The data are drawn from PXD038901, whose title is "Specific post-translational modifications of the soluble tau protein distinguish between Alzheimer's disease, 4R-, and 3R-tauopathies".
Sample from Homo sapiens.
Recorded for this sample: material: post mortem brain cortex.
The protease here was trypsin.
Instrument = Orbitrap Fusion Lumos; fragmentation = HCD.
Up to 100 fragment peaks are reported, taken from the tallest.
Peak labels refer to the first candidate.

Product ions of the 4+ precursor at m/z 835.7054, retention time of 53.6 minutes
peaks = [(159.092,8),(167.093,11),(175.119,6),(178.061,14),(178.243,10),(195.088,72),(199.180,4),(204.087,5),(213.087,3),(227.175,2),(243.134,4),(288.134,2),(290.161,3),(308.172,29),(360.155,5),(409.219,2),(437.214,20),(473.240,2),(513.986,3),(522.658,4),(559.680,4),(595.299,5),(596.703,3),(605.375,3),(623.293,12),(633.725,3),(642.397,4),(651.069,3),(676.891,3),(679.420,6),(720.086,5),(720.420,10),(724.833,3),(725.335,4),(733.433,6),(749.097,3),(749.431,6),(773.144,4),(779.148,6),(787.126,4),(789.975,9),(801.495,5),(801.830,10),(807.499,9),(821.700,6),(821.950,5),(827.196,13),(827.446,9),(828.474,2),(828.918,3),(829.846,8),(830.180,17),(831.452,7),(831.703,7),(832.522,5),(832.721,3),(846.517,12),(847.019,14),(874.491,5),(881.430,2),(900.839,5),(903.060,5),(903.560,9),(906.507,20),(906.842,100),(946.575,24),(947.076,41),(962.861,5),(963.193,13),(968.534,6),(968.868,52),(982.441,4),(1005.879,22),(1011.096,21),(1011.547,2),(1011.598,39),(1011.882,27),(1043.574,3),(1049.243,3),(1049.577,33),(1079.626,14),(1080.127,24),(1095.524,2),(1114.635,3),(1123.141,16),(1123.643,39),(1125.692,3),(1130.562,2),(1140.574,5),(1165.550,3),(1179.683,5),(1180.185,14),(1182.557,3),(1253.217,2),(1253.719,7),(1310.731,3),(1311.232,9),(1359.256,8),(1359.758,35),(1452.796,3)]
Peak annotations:
y1 +R 175.119
y11(2+) 676.891
y12(2+) +L 733.433
y13(2+) +L 789.975
y14(2+) +L 846.517
y15(2+) +L 903.060
y16(2+) +S 946.575
y17(2+) +E 1011.096
y18(2+) +H 1079.626
y18(3+) 720.086
y19(2+) +S 1123.141
y19(3+) 749.097
y20(2+) +L 1179.683
y21(2+) +F 1253.217
y22(2+) +D 1310.731
y23(2+) +P 1359.256
y23(3+) 906.507
y24(3+) +W 968.534
y25(3+) +E 1011.547
y26(3+) +I 1049.243
b2 +GH 195.088
b3 +I 308.172
b4 +E 437.214
b5 +W 623.293
b8 +PDF 982.441
b9 +L 1095.524
b10 +S 1182.557
b12(2+) +HE 724.833
b15(2+) +SLL 881.430
y19-NH3(2+) 1114.635
b3-H2O 290.161
a2 167.093
a4 409.219
a5 595.299
p-NH3(4+) 831.452
internal-PDF 360.155
internal-PDFL 473.240
immonium W 159.092
y18(3+) M+1 720.420
b12(2+) M+1 725.335
y19(3+) M+1 749.431
p-NH3(4+) M+1 831.703
y14(2+) M+1 847.019
y15(2+) M+1 903.560
y16(2+) M+1 947.076
y17(2+) M+1 1011.598
y18(2+) M+1 1080.127
y19(2+) M+1 1123.643
y20(2+) M+1 1180.185
y21(2+) M+1 1253.719
Sequences that fit:
* GHIEWPDFLSHESLLLLQQLRPQNSLLR (prob. 99%)
Modified residues: none | Mass error: +1.1 ppm | Share of listed intensity explained: 53% | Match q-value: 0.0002 | Organism: Homo sapiens | Precursor neutral mass: 3338.792 Da